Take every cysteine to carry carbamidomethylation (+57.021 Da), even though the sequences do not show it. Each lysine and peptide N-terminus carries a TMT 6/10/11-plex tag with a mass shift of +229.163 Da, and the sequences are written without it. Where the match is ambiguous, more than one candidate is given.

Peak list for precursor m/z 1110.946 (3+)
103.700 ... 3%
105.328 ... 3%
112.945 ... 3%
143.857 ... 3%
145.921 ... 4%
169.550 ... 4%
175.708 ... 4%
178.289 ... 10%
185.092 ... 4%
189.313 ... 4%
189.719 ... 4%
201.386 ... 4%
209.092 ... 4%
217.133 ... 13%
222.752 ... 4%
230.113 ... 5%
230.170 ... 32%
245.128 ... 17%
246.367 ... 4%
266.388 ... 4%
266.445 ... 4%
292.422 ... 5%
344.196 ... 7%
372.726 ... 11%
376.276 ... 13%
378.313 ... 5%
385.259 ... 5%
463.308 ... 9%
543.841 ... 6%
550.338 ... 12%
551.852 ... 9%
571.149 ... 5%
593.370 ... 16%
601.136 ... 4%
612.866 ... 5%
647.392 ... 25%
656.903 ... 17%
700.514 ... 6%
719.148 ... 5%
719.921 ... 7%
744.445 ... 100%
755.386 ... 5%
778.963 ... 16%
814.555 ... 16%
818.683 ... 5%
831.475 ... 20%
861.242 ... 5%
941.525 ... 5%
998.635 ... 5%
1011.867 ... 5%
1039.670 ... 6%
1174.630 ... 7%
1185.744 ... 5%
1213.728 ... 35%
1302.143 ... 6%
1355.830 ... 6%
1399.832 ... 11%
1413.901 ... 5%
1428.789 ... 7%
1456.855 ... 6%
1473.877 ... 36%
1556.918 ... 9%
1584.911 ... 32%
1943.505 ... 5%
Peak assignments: [(185.092, "internal-PS"), (217.133, "internal-PF-CO"), (230.113, "internal-QT"), (230.170, "intact tag"), (245.128, "internal-PF"), (344.196, "internal-PFV"), (372.726, "y5^2"), (376.276, "y1"), (463.308, "y2"), (550.338, "y3"), (647.392, "y4"), (656.903, "b8^2"), (700.514, "b2"), (719.921, "b10-H2O^2"), (744.445, "y5"), (814.555, "b3"), (831.475, "y6"), (941.525, "y7-H2O"), (998.635, "b5"), (1174.630, "y9"), (1213.728, "b7"), (1399.832, "b9"), (1456.855, "b10"), (1556.918, "a11"), (1584.911, "b11")]
Peptide call: LKNPSSQVSGQPFVQTTNQSPPSSK
How sure: secure
PTMs: only the fixed ones
Elemental formula: C137[13C]12H243N36[15N]3O46
Theoretical neutral mass: 3329.8188 Da
Intensity explained: 63%
Cleavages seen: 15 of 24
Protein's organism: Mus musculus
Neutral mass: 3329.816 Da

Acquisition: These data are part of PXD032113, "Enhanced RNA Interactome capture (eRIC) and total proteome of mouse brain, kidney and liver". The sample under study is from Mus musculus. Sample details: strain: C57BL/6J; genotype: wild type. Enzyme: trypsin. The instrument used was Orbitrap Fusion Lumos.